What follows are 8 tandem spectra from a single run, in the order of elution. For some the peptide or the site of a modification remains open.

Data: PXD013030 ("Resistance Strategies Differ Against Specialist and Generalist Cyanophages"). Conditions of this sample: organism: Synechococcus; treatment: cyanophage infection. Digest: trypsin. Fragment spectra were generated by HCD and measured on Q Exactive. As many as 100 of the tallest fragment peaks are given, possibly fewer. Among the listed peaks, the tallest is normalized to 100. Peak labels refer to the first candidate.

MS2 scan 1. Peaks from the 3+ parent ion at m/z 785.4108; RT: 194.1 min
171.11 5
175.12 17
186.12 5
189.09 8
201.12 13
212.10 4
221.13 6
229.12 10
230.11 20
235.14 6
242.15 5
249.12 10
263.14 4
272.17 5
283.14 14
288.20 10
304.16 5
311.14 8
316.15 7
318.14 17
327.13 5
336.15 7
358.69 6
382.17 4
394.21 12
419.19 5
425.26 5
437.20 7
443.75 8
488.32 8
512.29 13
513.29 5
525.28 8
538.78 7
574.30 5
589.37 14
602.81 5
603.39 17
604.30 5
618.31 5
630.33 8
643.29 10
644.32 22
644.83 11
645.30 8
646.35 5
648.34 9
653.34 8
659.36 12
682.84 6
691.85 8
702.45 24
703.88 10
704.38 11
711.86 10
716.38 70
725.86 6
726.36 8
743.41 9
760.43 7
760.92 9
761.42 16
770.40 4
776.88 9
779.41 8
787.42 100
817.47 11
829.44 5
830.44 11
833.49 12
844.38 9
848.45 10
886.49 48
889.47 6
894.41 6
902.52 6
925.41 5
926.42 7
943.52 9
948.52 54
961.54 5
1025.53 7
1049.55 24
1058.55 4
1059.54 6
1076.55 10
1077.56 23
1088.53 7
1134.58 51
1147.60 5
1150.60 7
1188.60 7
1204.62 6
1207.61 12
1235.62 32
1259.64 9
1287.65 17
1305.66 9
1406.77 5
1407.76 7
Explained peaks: 787.42 [y7+]; 716.38 [y6+]; 886.49 [y8+]; 1049.55 [y9+]; 230.11 [internal AGT]; 1287.65 [b12-H2O+]; 175.12 [y1+]; 761.42 [b6+]; 512.29 [y4+]; 201.12 [a2+]; 659.36 [y5+]; 1207.61 [y11+]; 394.21 [y7++]; 830.44 [b7-H2O+]; 1076.55 [b9+]; 848.45 [b7+]; 288.20 [y2+]; 229.12 [b2+]; 648.34 [b5+]; 1305.66 [b12+]; 943.52 [b8-H2O+]; 743.41 [b6-H2O+]; 726.36 [b13-H2O++ 13C]; 525.28 [y9++]; 653.34 [b12++]; 443.75 [y8++]; 779.41 [p-H2O+++]; 316.15 [internal SID]; 538.78 [b9++]; 1150.60 [y10+]; 1204.62 [b11+]; 725.86 [b13-H2O++]; 358.69 [y6++]; 235.14 [internal VY-CO]; 1059.54 [b9-NH3+]; 889.47 [y17++]; 602.81 [b11++]; 1147.60 [b10+]; 171.11 [internal VA]; 961.54 [b8+]; 425.26 [y3+]; 574.30 [b10++]; 1058.55 [b9-H2O+]; 770.40 [y7-NH3+]; 263.14 [internal VY]; 212.10 [internal AGT-H2O]
Possible identities:
1) EVYK(+57.02)ALSIDAGTYVAGFSHLR - likely

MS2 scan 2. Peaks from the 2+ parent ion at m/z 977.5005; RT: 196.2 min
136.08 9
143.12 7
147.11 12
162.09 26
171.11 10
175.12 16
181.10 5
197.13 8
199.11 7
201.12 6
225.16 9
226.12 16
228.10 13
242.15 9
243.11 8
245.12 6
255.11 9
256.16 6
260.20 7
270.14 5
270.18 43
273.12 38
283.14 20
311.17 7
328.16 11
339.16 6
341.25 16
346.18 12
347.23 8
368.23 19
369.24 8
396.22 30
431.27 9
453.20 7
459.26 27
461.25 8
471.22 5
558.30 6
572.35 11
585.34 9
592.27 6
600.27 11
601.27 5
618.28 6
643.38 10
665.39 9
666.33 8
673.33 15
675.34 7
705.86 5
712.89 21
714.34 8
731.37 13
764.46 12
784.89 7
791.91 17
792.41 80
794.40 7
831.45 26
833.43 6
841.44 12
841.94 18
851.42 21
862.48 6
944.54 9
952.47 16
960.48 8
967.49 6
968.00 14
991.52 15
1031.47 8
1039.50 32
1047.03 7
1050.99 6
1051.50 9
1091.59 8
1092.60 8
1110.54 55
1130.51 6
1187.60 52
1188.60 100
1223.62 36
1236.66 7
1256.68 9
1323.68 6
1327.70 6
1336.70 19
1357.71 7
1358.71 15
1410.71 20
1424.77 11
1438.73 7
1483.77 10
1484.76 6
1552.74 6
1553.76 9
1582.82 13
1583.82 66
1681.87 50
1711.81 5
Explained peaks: 1110.54 [y12+]; 1681.87 [y17+]; 273.12 [b2+]; 1223.62 [y13+]; 1039.50 [y11+]; 459.26 [internal PTFL]; 851.42 [y9+]; 1336.70 [y14+]; 841.94 [y17++ 13C]; 952.47 [y10+]; 731.37 [b6+]; 346.18 [internal PTF]; 841.44 [y17++]; 147.11 [y1+]; 600.27 [b5-H2O+]; 328.16 [internal PTF-H2O]; 1483.77 [y15+]; 643.38 [internal PTFLIA]; 255.11 [b2-H2O+]; 243.11 [internal GGAG]; 714.34 [b6-NH3+]; 260.20 [y2+]; 794.40 [y8+]; 453.20 [b4-H2O+]; 618.28 [b5+]; 245.12 [a2+]; 471.22 [b4+]
Possible identities:
1) (+57.02)-SQPTFLIASTGGAGSDFLK - toss-up

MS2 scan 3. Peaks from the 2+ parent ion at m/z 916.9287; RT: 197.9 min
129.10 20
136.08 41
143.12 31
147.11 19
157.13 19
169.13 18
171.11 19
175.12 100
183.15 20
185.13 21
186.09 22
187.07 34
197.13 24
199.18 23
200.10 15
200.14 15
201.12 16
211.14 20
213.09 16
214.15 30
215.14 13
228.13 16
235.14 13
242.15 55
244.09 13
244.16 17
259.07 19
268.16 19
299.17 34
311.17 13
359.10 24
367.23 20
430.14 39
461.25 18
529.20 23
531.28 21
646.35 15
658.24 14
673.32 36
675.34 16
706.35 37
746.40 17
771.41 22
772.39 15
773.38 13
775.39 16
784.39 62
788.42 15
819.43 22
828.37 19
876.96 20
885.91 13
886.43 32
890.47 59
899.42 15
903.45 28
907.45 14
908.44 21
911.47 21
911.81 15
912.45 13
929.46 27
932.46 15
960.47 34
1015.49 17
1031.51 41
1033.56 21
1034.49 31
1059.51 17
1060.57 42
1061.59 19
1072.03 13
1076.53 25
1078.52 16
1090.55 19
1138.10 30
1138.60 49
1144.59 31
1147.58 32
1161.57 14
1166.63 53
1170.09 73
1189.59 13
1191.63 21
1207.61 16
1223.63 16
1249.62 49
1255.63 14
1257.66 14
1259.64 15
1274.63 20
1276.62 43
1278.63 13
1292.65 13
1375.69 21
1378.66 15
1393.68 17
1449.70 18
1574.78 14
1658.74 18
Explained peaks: 175.12 [y1+]; 1276.62 [y11+]; 886.43 [y8-NH3+]; 1147.58 [y10+]; 1034.49 [y9+]; 903.45 [y8+]; 1375.69 [y12+]; 259.07 [b2+]; 1658.74 [b15+]; 775.39 [y7+]; 646.35 [y6+]; 1574.78 [y14+]
Possible identities:
1) M(+15.99)E(-18.01)QAVELMQETLAADR - very likely

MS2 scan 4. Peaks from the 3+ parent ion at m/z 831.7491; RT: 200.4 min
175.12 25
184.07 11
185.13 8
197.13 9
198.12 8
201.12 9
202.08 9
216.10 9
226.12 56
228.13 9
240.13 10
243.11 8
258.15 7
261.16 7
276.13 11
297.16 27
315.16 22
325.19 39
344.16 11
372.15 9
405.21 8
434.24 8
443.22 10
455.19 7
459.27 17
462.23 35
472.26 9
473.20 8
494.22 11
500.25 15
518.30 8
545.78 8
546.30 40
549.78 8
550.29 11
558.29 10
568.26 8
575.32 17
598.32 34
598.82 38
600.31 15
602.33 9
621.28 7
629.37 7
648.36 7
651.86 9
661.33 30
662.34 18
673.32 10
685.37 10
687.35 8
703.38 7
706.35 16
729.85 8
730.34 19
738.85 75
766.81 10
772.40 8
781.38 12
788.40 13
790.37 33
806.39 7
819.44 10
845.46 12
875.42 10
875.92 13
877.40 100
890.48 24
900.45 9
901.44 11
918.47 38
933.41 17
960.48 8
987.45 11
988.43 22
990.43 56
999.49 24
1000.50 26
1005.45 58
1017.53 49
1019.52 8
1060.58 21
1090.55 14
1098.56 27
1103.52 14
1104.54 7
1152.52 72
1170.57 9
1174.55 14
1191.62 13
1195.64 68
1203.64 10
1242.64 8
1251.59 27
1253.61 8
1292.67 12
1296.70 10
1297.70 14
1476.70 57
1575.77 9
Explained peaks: 877.40 [y8+]; 738.85 [y13++]; 1152.52 [y10+]; 1005.45 [y9+]; 1476.70 [y13+]; 226.12 [internal PQ]; 1017.53 [b9+]; 546.30 [y5+]; 325.19 [internal QVP]; 918.47 [b8+]; 462.23 [b4+]; 790.37 [y7+]; 661.33 [y6+]; 297.16 [b3-H2O+]; 1251.59 [y11+]; 1000.50 [b9-NH3+]; 175.12 [y1+]; 988.43 [y9-NH3+]; 315.16 [b3+]; 730.34 [y13-NH3++]; 575.32 [b5+]; 459.27 [y4+]; 600.31 [internal PQVFQ]; 788.40 [y14++]; 494.22 [y9-H2O++]; 987.45 [y9-H2O+]; 184.07 [b2-H2O+]; 344.16 [internal SQQ]; 901.44 [b8-NH3+]; 276.13 [internal FQ]; 228.13 [internal QV]; 1575.77 [y14+]; 900.45 [b8-H2O+]; 197.13 [internal VP]; 216.10 [internal SQ]; 201.12 [internal SL]; 472.26 [internal PQVF]; 202.08 [b2+]; 772.40 [b7-H2O+]; 1242.64 [b11+]; 198.12 [internal PQ-CO]; 729.85 [y13-H2O++]; 434.24 [a4+]; 261.16 [internal LF]
Possible identities:
1) (+57.02)-GSLFLSQQVPQVFQSEDSGNIR - toss-up

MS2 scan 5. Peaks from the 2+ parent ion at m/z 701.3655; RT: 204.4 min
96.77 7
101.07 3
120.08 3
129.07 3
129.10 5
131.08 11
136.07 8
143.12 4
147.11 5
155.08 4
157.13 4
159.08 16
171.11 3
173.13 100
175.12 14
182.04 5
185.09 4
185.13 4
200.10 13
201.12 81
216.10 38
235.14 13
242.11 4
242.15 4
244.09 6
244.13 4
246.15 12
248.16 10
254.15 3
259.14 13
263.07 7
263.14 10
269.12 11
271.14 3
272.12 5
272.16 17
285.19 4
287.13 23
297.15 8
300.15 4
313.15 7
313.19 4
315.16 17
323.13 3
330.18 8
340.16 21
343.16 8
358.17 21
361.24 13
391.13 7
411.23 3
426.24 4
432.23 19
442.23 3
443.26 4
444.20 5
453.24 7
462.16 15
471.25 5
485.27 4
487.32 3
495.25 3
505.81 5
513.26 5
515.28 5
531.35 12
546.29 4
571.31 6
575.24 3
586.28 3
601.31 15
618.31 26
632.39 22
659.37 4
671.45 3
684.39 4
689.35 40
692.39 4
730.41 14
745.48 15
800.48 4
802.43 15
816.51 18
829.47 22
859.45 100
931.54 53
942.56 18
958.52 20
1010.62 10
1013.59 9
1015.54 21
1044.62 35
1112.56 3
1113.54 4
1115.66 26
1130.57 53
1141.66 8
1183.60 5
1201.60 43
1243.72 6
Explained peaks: 173.13 [a2+]; 859.45 [y7+]; 201.12 [b2+]; 1130.57 [y10+]; 1201.60 [y11+]; 689.35 [y5+]; 618.31 [y4+]; 1015.54 [y9+]; 958.52 [y8+]; 432.23 [y3+]; 272.16 [b3+]; 802.43 [y6+]; 601.31 [y11++]; 175.12 [y1+]; 246.15 [y2+]; 343.16 [internal AN(+0.98)GV]; 244.09 [internal AN(+0.98)G]; 272.12 [internal N(+0.98)GV]; 444.20 [internal AWW]; 471.25 [y8-NH3++]; 242.15 [internal GLA]; 157.13 [internal LA-CO]; 143.12 [internal GL-CO]; 185.13 [internal LA]; 300.15 [internal LAN(+0.98)]; 1113.54 [y10-NH3+]; 171.11 [internal GL]; 254.15 [b3-H2O+]
Possible identities:
1) SLAN(+0.98)GVGLAWWAR - near certain

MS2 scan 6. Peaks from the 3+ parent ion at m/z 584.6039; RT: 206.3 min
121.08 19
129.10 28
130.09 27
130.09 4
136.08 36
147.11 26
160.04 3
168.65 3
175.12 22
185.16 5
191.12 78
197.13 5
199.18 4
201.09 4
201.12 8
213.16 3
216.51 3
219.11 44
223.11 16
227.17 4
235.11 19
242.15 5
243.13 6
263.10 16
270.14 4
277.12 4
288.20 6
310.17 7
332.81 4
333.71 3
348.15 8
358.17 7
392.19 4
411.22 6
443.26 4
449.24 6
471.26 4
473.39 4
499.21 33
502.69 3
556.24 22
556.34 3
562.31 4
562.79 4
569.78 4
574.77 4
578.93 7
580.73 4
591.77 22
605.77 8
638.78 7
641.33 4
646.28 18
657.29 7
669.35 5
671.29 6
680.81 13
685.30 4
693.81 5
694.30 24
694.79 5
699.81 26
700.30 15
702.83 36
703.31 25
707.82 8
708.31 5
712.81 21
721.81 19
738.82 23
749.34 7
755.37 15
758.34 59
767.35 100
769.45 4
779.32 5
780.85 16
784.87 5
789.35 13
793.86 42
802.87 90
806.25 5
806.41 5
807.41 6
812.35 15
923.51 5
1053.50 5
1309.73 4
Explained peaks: 767.35 [y13++]; 802.87 [y14++]; 191.12 [a2+]; 758.34 [y13-H2O++]; 219.11 [b2+]; 793.86 [y14-H2O++]; 702.83 [y12++]; 136.08 [Y immonium]; 129.10 [y1-H2O+]; 130.09 [y1-NH3+]; 147.11 [y1+]; 646.28 [y11++]; 755.37 [y6+]; 348.15 [b3+]; 578.93 [p-NH3+++]; 310.17 [y2+]; 243.13 [internal EL]; 411.22 [y3+]; 242.15 [internal IQ]; 201.09 [internal AE]; 641.33 [y5+]; 227.17 [internal LI]; 199.18 [internal LI-CO]
Possible identities:
1) FAELIQAADNVMTYK with a calcium ion in place of two protons (+37.947 Da); the site is not settled - very likely

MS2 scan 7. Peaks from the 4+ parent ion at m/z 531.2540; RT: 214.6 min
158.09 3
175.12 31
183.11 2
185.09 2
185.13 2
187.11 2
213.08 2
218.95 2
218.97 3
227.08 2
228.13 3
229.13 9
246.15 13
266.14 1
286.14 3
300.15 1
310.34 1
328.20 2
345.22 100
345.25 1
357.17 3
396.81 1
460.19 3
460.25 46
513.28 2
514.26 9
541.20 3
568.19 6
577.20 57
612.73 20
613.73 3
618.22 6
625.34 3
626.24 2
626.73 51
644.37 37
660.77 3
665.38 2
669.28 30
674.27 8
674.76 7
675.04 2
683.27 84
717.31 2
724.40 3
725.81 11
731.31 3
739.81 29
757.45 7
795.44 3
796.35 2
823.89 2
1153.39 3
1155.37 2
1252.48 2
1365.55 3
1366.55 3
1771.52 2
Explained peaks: 345.22 [y3+]; 460.25 [y4+]; 644.37 [y6+]; 175.12 [y1+]; 246.15 [y2+]; 514.26 [y5-NH3+]; 229.13 [y2-NH3+]; 757.45 [y7+]; 158.09 [y1-NH3+]; 286.14 [internal ADV]; 1366.55 [b13+ 13C]; 228.13 [b2+]; 1365.55 [b13+]; 1153.39 [b11+]; 357.17 [internal ADVA]; 513.28 [y5-H2O+]; 185.13 [internal LA]; 328.20 [y3-NH3+]; 185.09 [internal SP]; 300.15 [internal LAD]
Possible identities:
1) LNTEGDDSPADVLILADVAR plus a calcium ion in place of two protons (+37.947 Da), site not determined - toss-up

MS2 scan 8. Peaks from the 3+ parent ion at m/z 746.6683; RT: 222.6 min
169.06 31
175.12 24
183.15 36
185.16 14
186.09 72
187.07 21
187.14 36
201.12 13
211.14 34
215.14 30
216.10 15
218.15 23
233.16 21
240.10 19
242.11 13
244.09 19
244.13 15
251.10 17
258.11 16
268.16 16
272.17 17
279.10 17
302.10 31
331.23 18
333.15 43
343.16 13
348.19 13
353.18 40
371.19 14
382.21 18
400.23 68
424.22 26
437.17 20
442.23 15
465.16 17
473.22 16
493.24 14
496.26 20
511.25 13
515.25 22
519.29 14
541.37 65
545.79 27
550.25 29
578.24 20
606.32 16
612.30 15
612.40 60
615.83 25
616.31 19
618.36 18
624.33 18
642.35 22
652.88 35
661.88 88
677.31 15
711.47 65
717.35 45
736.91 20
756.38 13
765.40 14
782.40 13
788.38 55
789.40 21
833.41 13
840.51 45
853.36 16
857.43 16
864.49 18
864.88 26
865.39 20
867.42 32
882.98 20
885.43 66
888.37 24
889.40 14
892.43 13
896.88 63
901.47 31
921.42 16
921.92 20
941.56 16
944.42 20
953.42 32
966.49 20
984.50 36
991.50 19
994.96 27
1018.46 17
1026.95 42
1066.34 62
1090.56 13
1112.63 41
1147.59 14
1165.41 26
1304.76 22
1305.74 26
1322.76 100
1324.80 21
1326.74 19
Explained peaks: 186.09 [b2+]; 896.88 [y17++]; 333.15 [b3+]; 1026.95 [y19++]; 953.42 [y18++]; 169.06 [b2-NH3+]; 550.25 [y5+]; 994.96 [y19-CH4SO++]; 864.88 [y17-CH4SO++]; 888.37 [y17-NH3++]; 921.92 [y18-CH4SO++ 13C]; 944.42 [y18-H2O++]; 616.31 [b6-H2O+]; 921.42 [y18-CH4SO++]; 853.36 [y16++]; 244.13 [y2-NH3+]; 348.19 [y3+]
Possible identities:
1) GQFISTSEIDALAAM(+15.99)VSDSNK with a calcium ion in place of two protons (+37.947 Da) (unlocalised) - toss-up